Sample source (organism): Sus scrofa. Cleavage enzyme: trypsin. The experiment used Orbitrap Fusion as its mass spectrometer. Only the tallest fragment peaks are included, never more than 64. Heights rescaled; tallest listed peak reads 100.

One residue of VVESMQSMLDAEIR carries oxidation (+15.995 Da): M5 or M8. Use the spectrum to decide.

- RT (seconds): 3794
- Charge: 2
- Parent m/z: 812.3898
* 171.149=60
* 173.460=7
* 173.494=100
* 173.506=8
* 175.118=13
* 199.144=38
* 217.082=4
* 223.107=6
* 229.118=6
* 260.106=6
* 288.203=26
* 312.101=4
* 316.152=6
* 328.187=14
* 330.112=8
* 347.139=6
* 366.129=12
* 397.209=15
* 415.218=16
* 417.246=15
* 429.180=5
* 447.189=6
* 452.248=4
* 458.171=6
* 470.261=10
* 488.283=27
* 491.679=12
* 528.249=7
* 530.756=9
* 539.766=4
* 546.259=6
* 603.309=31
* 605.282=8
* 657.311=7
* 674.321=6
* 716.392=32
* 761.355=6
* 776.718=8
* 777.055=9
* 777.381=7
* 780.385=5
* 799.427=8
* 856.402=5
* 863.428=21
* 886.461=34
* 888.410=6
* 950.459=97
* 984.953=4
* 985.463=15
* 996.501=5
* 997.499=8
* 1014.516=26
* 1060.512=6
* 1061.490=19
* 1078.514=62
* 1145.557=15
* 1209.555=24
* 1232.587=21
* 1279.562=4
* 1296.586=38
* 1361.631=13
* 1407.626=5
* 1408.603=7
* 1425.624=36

When tested against y_7 at 863.428, y_8 at 950.459 and y_9 at 1078.514, the placement at M8 holds and the placement at M5 does not. Position of the modification: M8. Written out: VVESMQSM(+15.99)LDAEIR.

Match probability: 99%
Annotated peaks: y_1 +R = 175.118, y_2 +I = 288.203, y_3 +E = 417.246, y_4 +A = 488.283, y_5 +D = 603.309, y_6 +L = 716.392, y_7 +M(+15.99) = 863.428, y_8 +S = 950.459, y_9 +Q = 1078.514, y_9 2+ = 539.766, y_10 +M = 1209.555, y_10 2+ = 605.282, y_11 +S = 1296.586, y_12 +E = 1425.624, b_2 +VV = 199.144, b_3 +E = 328.187, b_4 +S = 415.218, b_5 +M = 546.259, b_6 +Q = 674.321, b_7 +S = 761.355, y_7-CH4SO = 799.427, y_8-CH4SO = 886.461, y_9-CH4SO = 1014.516, y_9-H2O = 1060.512, y_9-NH3 = 1061.490, y_9-H2O 2+ = 530.756, y_10-CH4SO = 1145.557, y_11-CH4SO = 1232.587, y_11-NH3 = 1279.562, y_12-CH4SO = 1361.631, y_12-H2O = 1407.626, y_12-NH3 = 1408.603, b_4-H2O = 397.209, b_5-H2O = 528.249, a_2 = 171.149, prec-CH4SO 2+ = 780.385, internal ES = 217.082, internal VE = 229.118, internal MQ = 260.106, internal VES = 316.152, internal SMQ = 347.139, internal VESM = 447.189